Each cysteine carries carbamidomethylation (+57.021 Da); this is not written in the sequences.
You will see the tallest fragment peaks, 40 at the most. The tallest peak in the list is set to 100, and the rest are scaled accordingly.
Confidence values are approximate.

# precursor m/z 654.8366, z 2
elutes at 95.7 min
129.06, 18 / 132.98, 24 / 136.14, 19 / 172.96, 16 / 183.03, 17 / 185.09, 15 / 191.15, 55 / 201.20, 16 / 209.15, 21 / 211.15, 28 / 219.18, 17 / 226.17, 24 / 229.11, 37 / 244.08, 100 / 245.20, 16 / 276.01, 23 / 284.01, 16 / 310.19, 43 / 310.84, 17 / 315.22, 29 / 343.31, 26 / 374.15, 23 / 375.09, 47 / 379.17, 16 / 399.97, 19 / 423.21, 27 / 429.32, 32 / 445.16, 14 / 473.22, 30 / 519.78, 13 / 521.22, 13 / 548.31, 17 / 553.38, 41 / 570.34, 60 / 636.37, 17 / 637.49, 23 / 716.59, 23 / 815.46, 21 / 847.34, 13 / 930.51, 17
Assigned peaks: y1-H2O at 129.06; Y immonium at 136.14; a2 at 191.15; b2-H2O at 201.20; b2 at 219.18; y2-H2O at 226.17; y2 at 244.08; y3 at 343.31; b3 at 379.17; y5 at 553.38; y6 at 716.59; y7 at 815.46; y8 at 930.51
Possible sequences:
- AFCDVYPLVPK: very high
PTMs: only the fixed ones; Theoretical neutral mass: 1307.6584 Da; Precursor mass error: +0.2 ppm; Bonds covered: 7 of 10; Source protein: Isocitrate lyase (LOC101247324, A0A3Q7GND4); Measured neutral mass: 1307.659 Da; Order not shown by the fragments: A1-F2, P7-L8, P10-K11

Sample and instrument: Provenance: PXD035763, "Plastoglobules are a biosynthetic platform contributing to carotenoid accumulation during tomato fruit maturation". The analysed material came from Solanum lycopersicum. Digestion was done with trypsin. Instrument of acquisition: Orbitrap Exploris 480. Fragment m/z values are accurate only to about 0.5.